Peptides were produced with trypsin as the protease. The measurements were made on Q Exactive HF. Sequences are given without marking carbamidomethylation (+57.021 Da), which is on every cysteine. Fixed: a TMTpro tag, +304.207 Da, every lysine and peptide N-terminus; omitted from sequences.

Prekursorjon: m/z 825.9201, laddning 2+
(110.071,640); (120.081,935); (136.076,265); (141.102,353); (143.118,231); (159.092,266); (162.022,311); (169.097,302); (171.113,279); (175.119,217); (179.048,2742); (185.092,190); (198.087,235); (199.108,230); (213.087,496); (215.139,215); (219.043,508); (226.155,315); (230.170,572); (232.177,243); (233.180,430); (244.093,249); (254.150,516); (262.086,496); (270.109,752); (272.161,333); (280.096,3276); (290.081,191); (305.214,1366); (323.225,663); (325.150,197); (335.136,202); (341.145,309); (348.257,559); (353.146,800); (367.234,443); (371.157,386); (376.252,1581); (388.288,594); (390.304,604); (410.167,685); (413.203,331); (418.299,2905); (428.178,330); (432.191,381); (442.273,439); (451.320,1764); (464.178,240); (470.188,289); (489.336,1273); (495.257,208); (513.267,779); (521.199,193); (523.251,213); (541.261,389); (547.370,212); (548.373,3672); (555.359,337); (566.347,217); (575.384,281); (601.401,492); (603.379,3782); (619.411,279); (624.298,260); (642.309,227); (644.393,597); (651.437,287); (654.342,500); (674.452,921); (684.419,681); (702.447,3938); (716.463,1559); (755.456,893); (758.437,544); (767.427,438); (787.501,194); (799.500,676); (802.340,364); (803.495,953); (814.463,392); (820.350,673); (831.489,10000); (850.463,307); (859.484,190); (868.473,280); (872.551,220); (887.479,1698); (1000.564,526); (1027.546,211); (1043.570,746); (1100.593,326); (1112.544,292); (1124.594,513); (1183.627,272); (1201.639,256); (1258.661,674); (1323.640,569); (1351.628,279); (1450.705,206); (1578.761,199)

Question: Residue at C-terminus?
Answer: Cysteine, written C.

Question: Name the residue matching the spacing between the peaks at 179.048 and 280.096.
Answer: Here the gap is 101.048, a match for threonine (T) with its residue mass of 101.048.

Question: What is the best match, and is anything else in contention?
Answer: ALNVEPDGTGLTC
Reliability: confident
Competing matches: n/a

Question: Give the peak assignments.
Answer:
831.489,b5
702.447,b4
603.379,b3
280.096,y2
179.048,y1
376.252,b1
305.214,whole tag
489.336,b2
803.495,a5
674.452,a4
270.109,internal PDG
1043.570,b7
1258.661,b10
820.350,y8
348.257,a1
254.150,internal TGL-H2O
213.087,internal PD
262.086,y2-H2O
814.463,b5-NH3
541.261,internal PDGTGL
371.157,internal PDGT
432.191,y4-H2O
802.340,y8-H2O
272.161,internal TGL
428.178,internal PDGTG
1100.593,b8
575.384,a3
171.113,internal GL
1183.627,b9-H2O
1201.639,b9
143.118,internal GL-CO
215.139,internal LT
185.092,internal PD-CO

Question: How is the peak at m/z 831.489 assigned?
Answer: m/z 831.489 is due to b5, that is, the first 5 residues (ALNVE), charge 1+.

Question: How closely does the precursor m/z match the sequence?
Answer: The theoretical m/z is 825.9200, which gives an error of +0.1 ppm.

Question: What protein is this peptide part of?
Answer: Peroxiredoxin-5, mitochondrial (Prdx5, Q9R063), residues 191 to 203.

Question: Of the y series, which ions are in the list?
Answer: y1, y2 and y8.